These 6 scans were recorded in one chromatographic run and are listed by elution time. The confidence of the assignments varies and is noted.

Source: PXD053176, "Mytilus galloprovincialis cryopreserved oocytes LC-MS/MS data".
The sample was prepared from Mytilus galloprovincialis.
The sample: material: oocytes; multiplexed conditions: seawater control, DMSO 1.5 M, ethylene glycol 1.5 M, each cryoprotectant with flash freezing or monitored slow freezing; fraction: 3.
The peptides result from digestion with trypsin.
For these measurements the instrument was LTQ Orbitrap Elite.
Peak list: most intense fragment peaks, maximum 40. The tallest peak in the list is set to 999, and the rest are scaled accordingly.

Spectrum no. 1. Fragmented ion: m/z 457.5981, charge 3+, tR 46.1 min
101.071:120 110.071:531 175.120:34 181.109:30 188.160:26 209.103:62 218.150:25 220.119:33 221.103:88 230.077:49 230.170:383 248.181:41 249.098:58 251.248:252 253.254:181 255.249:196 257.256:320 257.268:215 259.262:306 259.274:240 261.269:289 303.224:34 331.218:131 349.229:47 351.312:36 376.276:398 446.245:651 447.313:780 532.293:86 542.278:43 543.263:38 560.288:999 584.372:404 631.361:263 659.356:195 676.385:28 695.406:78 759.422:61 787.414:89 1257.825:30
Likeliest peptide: [+229.1629]-TN[+0.9840]NVQHAK[+229.1629]
Probability correct: 0.95
Peak identities:
  101.071 imm(Q)
  110.071 imm(H)
  181.109 HA-CO internal
  209.103 HA internal
  230.077 N[+0.9840]N internal
  230.170 cleaved tag
  303.224 a1
  331.218 b1
  376.276 y1
  446.245 b2
  447.313 y2
  532.293 a3
  542.278 b3-H2O
  543.263 b3-NH3
  560.288 b3
  584.372 y3
  631.361 a4
  659.356 b4
  695.406 y4-NH3
  759.422 a5
  787.414 b5

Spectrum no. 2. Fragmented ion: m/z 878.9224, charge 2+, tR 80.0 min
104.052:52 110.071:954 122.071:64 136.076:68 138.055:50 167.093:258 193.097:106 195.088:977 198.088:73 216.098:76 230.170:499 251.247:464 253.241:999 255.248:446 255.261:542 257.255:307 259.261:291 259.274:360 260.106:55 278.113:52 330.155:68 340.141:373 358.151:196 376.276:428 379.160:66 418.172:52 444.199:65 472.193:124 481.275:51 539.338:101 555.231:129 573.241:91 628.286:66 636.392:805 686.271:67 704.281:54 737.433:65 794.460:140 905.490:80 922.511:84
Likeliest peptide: HGYNTMMQGTPYK[+229.1629]
Probability correct: 0.99
Peak identities:
  104.052 imm(M)
  110.071 imm(H)
  136.076 imm(Y)
  167.093 a2
  195.088 b2
  198.088 NT-H2O internal
  216.098 NT internal
  230.170 cleaved tag
  260.106 MQ internal
  278.113 YN internal
  330.155 a3
  340.141 b3-H2O
  358.151 b3
  376.276 y1
  379.160 YNT internal
  418.172 MQGT internal
  444.199 a4
  472.193 b4
  539.338 y2
  555.231 b5-H2O
  573.241 b5
  636.392 y3
  686.271 b6-H2O
  704.281 b6
  737.433 y4
  794.460 y5
  905.490 y6-NH3
  922.511 y6

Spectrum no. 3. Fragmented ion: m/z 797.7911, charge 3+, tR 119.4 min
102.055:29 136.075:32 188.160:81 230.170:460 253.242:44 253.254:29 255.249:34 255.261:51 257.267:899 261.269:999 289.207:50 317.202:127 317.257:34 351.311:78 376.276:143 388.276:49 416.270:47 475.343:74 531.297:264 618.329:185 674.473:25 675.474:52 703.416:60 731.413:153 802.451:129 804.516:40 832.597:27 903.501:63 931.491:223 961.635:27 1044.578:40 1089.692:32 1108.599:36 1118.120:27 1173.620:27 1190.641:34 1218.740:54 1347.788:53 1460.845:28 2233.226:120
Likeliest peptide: [+229.1629]-SVDSLAEIEEQEK[+229.1629]VK[+229.1629]
Probability correct: 0.75
Peak identities:
  102.055 imm(E)
  230.170 cleaved tag
  289.207 a1
  317.202 b1
  376.276 y1
  388.276 a2
  416.270 b2
  475.343 y2
  531.297 b3
  618.329 b4
  703.416 a5
  731.413 b5
  802.451 b6
  832.597 y3
  903.501 a7
  931.491 b7
  961.635 y4
  1044.578 b8
  1089.692 y5
  1173.620 b9
  1218.740 y6
  1347.788 y7

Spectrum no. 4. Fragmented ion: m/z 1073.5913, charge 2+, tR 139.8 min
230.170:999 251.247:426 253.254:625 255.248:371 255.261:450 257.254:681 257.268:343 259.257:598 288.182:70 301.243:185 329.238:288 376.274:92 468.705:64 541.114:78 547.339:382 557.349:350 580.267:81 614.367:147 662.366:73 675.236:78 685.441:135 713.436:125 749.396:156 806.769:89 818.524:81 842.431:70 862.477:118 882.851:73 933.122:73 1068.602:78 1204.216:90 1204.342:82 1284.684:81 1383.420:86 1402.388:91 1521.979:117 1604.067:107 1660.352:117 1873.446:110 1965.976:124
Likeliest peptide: [+229.1629]-VLN[+0.9840]GVTQNLDISN[+0.9840]GNK[+229.1629]
Probability correct: 0.98
Peak identities:
  230.170 cleaved tag
  301.243 a1
  329.238 b1
  376.274 y1
  547.339 y3
  557.349 b3
  614.367 b4
  662.366 y4
  685.441 a5
  713.436 b5
  749.396 y5
  862.477 y6
  1284.684 b10

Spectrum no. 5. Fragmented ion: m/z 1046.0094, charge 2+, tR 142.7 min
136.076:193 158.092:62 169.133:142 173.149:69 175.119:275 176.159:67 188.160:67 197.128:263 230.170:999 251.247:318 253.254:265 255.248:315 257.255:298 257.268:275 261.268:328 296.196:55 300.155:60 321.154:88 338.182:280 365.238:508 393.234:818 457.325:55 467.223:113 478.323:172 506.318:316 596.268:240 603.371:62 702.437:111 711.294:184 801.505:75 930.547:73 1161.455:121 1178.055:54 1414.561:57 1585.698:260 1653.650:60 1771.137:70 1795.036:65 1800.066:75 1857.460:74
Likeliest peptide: [+229.1629]-YLPVVEATYDDEEYR
Probability correct: 0.99
Peak identities:
  136.076 imm(Y)
  158.092 y1-NH3
  169.133 PV-CO internal
  175.119 y1
  197.128 PV internal
  230.170 cleaved tag
  296.196 PVV internal
  300.155 VEA internal
  321.154 y2-NH3
  338.182 y2
  365.238 a1
  393.234 b1
  467.223 y3
  478.323 a2
  506.318 b2
  596.268 y4
  603.371 b3
  702.437 b4
  711.294 y5
  801.505 b5
  930.547 b6
  1585.698 y13

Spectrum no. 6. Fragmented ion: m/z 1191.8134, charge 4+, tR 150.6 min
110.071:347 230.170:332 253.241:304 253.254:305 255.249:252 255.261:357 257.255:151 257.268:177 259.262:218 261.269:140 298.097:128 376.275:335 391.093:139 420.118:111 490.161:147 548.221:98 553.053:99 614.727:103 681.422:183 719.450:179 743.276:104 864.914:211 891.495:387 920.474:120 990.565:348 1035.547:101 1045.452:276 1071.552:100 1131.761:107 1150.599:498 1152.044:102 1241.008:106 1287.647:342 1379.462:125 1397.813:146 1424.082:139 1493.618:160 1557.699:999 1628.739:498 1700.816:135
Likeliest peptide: [+229.1629]-AQIRPC[+57.0215]DEENDAVC[+57.0215]SDGISELIVC[+57.0215]DDATIHC[+57.0215]VGDETIK[+229.1629] isolated at M+1
Probability correct: 0.60
Peak identities:
  110.071 imm(H)
  230.170 cleaved tag
  298.097 HC[+57.0215] internal
  376.275 y1
  391.093 C[+57.0215]DD internal
  420.118 C[+57.0215]SDG internal
  490.161 VC[+57.0215]DD internal
  681.422 b4-NH3
  719.450 y4
  891.495 y6
  990.565 y7
  1045.452 b16(2+)
  1150.599 y8
  1287.647 y9
  1557.699 b11
  1628.739 b12